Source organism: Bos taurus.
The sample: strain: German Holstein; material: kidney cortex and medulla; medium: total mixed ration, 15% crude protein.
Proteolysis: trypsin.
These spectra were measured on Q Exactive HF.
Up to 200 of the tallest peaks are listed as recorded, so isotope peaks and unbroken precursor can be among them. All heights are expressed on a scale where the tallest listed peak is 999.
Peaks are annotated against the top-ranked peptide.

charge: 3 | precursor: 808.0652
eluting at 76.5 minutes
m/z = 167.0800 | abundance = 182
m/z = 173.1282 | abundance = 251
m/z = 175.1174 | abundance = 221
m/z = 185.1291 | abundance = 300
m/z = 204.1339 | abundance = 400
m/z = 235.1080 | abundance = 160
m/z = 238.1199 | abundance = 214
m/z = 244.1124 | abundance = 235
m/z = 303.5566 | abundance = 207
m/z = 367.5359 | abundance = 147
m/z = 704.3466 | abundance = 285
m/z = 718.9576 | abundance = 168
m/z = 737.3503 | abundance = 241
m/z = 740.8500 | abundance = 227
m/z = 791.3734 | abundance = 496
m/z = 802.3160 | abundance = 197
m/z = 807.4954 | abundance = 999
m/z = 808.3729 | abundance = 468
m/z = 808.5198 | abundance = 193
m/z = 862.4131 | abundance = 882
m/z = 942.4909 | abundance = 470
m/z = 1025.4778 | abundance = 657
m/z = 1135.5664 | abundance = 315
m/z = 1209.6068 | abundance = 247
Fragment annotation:
862.4131  y8+
1025.4778  y9+
791.3734  y7+
942.4909  b9+
204.1339  y2+
185.1291  int AL
704.3466  y6+
173.1282  a2+
1209.6068  y11+
740.8500  y13++
235.1080  int YA
Candidate peptides: {"TVTLQGNLDPC[Propionamide]ALYASEEEIGK": "probable"}
Calculated mass: 2421.1734 Da | Precursor error: +0.2 ppm | Cleavages seen: 7 of 21 | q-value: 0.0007 | Protein match: Uroporphyrinogen decarboxylase (UROD, A0AAA9RWR1) | Protein positions: 298-319 | Species: Bos taurus | Precursor neutral mass: 2421.174 Da | Residues the ladder does not order: T1-D9, P10-C11, A12-L13, E17-I20, G21-K22